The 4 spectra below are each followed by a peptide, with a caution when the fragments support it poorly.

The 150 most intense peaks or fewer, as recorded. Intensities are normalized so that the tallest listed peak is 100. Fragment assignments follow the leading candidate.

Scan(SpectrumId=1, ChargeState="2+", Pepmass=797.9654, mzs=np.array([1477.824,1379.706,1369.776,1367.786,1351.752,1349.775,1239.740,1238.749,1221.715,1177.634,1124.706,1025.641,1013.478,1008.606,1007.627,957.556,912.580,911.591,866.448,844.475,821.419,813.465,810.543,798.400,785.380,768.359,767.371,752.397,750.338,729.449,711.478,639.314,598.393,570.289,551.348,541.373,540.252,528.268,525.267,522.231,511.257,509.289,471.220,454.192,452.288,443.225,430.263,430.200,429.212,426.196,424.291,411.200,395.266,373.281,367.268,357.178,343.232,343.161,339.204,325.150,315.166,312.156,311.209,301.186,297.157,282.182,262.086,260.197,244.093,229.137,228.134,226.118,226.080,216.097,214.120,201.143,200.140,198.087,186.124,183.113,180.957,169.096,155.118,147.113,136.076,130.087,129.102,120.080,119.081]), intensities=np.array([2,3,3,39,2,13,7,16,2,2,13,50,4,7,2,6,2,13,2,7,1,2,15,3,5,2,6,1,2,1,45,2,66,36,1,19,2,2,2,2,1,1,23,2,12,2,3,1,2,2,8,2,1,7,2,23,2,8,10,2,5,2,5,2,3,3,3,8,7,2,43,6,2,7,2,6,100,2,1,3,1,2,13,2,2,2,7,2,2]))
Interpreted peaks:
147.11,y1 +K
260.20,y2 +I
373.28,y3 +L
541.37,y5 +PA
598.39,y6 +G
711.48,y7 +I
810.54,y8 +V
911.59,y9 +T
1025.64,y10 +N
1124.71,y11 +V
1238.75,y12 +N
1367.79,y13 +E
228.13,b2 +(cam)-AV
357.18,b3 +E
471.22,b4 +N
570.29,b5 +V
785.38,b7 +NT
129.10,y1-18
130.09,y1-17
1007.63,y10-18
1008.61,y10-17
1221.72,y12-17
1349.78,y13-18
454.19,b4-17
767.37,b7-18
768.36,b7-17
200.14,a2
443.23,a4
169.10,int PA
186.12,int NV-28
198.09,int NT-18
214.12,int NV
216.10,int NT
226.08,int EN-18
226.12,int GPA
244.09,int EN
282.18,int PAL
297.16,int VNT-18
315.17,int VNT
325.15,int VEN-18
339.20,int IGPA
343.16,int VEN
395.27,int PALI
429.21,int NVNT
201.14,a2 isotope
229.14,b2 isotope
First choice: (cam)-AVENVNTVIGPALIK [65%]; something else [35%]
Measured neutral mass: 1593.916 Da

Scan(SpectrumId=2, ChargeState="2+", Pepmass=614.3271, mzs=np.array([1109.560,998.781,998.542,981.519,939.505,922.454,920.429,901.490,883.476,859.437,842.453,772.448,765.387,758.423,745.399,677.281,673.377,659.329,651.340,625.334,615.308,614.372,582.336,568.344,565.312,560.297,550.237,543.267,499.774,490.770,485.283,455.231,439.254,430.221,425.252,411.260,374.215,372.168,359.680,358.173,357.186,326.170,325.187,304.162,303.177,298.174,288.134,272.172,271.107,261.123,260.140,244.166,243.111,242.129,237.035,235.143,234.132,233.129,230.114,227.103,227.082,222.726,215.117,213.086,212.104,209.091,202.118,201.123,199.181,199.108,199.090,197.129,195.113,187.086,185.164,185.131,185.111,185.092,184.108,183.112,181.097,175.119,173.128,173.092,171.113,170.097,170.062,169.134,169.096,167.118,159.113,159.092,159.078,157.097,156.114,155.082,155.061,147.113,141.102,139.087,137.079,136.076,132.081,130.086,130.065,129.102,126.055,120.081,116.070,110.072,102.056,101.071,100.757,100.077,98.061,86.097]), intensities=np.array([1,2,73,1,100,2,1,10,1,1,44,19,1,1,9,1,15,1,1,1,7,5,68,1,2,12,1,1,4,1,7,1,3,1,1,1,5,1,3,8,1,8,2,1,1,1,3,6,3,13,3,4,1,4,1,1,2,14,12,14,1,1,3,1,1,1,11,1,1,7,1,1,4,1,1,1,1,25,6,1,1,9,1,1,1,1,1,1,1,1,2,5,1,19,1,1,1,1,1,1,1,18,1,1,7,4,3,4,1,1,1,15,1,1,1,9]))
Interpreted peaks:
175.12,y1 +R
485.28,y4 +PVN
582.34,y5 +P
745.40,y6 +Y
842.45,y7 +P
939.51,y8 +P
288.13,b2 +WT
565.31,y5-17
260.14,a2
167.12,int PP-28
169.13,int PV-28
171.11,int TP-28
181.10,int TP-18
195.11,int PP
197.13,int PV
199.11,int TP
233.13,int PY-28
261.12,int PY
358.17,int PPY
455.23,int PPYP
136.08,imm. Y
159.09,imm. W
137.08,imm. Y isotope
234.13,int PY-28 isotope
First choice: WTPPYPPVNR as its M+1 isotope [90%]
Calculated monoisotopic mass: 1225.6244 Da
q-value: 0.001
Protein: CREG-like beta-barrel domain-containing protein (BJF96_g3752, A0A444S400)
Measured neutral mass: 1226.640 Da (M+1 peak)

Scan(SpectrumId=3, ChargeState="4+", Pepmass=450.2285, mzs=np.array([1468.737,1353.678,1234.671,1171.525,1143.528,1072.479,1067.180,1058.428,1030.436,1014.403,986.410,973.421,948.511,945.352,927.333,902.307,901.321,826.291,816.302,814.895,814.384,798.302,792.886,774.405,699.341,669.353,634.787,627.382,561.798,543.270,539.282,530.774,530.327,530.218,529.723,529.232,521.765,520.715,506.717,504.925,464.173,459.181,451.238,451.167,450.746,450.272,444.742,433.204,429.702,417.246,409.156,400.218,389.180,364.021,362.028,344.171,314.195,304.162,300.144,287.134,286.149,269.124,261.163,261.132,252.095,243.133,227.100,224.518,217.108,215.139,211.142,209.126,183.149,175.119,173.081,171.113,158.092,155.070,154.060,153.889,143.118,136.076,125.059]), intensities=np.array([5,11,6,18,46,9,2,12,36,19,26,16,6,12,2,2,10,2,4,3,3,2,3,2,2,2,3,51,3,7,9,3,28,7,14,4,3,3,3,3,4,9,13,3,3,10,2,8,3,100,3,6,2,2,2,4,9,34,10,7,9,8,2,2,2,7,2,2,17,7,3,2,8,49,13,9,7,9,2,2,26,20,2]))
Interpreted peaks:
175.12,y1 +R
304.16,y2 +E
417.25,y3 +L
209.13,y3(2+)
530.33,y4 +L
627.38,y5 +P
314.20,y5(2+)
1234.67,y10
171.11,b2 +AV
945.35,b8
1058.43,b9 +L
1171.53,b10 +I
158.09,y1-17
286.15,y2-18
287.13,y2-17
400.22,y3-17
826.29,b7-18
927.33,b8-18
143.12,a2
1030.44,a9
1143.53,a10
183.15,int IP-28
211.14,int IP
215.14,int TL
243.13,int LE
136.08,imm. Y
First choice: AVDDYIETLIPLLER with a calcium ion in place of two protons (+37.947 Da); the site is not settled [90%]
Measured neutral mass: 1796.885 Da

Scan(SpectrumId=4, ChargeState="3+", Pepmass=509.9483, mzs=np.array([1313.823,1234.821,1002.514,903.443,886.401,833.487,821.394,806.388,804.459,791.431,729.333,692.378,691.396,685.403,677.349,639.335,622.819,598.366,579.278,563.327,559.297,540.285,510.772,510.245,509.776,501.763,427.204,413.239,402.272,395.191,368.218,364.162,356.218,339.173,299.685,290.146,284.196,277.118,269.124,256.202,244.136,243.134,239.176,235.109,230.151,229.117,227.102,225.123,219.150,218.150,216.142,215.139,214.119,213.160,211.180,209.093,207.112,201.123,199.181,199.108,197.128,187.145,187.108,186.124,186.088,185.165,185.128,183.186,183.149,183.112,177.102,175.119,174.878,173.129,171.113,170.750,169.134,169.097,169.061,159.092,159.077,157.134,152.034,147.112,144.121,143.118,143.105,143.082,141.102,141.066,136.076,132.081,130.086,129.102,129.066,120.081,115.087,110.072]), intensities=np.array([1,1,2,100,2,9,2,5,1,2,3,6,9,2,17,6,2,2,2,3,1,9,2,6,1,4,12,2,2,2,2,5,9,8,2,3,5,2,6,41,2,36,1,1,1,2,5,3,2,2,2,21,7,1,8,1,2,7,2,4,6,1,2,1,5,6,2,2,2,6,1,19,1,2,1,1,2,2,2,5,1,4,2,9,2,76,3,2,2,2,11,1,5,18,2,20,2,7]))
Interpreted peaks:
175.12,y1 +R
290.15,y2 +D
427.20,y3 +H
540.29,y4 +I
677.35,y5 +H
339.17,y5(2+)
806.39,y6 +E
903.44,y7 +P
1002.51,y8 +V
501.76,y8(2+)
622.82,y10(2+) +EL
171.11,b1 +(cam)-L
284.20,b2 +L
413.24,b3 +E
395.19,y6-17(2+)
886.40,y7-17
833.49,b7-18
143.12,a1
256.20,a2
169.13,int VP-28
185.17,int LV-28
197.13,int VP
199.11,int PE-28
209.09,int PE-18
213.16,int LV
215.14,int LE-28
225.12,int LE-18
227.10,int PE
243.13,int LE
356.22,int LEL
364.16,int PEH
729.33,int PEHIHD
110.07,imm. H
144.12,a1 isotope
216.14,int LE-28 isotope
244.14,int LE isotope
First choice: (cam)-LLELVPEHIHDR [85%]; something else [15%]
Calculated monoisotopic mass: 1526.8205 Da
Mass error: +1.7 ppm
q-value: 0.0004
Protein: Fructose-1,6-bisphosphatase (BJF96_g3034, A0A2J8F4M6)
Measured neutral mass: 1526.823 Da

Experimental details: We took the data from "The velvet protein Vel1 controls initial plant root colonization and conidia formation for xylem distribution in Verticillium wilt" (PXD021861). Sample organism: Verticillium dahliae JR2. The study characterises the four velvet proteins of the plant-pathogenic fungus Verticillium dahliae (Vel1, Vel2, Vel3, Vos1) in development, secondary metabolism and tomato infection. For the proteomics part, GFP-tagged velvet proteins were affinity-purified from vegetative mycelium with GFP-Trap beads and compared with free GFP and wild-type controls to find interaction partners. Peptides were generated by digestion with trypsin. Instrument: Q Exactive HF. Multiply charged fragments may be listed at their singly charged m/z, since the data were charge-deconvoluted.